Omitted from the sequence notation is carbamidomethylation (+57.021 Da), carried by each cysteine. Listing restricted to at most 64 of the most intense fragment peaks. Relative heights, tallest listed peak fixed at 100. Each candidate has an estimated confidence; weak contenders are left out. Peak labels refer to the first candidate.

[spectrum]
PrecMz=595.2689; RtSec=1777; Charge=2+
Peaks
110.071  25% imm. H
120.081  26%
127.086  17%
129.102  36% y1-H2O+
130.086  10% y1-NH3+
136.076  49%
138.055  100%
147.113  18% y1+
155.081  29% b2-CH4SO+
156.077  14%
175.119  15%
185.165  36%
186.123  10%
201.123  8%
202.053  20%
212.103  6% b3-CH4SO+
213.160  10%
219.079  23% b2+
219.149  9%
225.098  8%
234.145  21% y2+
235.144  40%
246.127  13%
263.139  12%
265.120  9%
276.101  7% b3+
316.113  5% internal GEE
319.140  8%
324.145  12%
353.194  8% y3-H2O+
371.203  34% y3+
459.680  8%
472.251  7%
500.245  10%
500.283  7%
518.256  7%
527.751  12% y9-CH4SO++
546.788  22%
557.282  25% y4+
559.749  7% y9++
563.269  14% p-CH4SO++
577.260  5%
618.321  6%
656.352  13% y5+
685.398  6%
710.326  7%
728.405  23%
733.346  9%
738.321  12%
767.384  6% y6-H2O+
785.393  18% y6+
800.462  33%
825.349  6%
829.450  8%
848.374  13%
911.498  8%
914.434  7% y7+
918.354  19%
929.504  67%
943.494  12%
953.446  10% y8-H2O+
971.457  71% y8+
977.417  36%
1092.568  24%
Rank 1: AM(+15.99)GEEVWHSK (confidence 99%)
From protein: Neural cell adhesion molecule 1 (NCAM1, P31836) | Residues: 548-557 | Measured neutral mass: 1188.523 Da | Residues whose order the peaks leave open: none
Looks chimeric with: VFNGSGKPIDR (2+), giving y1+ at 175.119, y4+ at 500.283, y6+ at 685.398, y8+ at 829.450, y9+ at 943.494

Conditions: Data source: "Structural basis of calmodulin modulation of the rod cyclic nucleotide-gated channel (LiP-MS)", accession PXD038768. The sample comes from Bos taurus. Rod outer segments in LiP buffer, calmodulin titration, 5 min proteinase K or water, boiled, deoxycholate, TCEP/iodoacetamide, trypsin/Lys-C, C18 cleanup; Easy-nLC 1200 C18 120 min gradient, Orbitrap Exploris 480, 41-window DIA; pooled DDA for library. Experimental condition: material: rod outer segment membranes. The protease used was trypsin. Spectra were recorded on Orbitrap Exploris 480 using HCD fragmentation.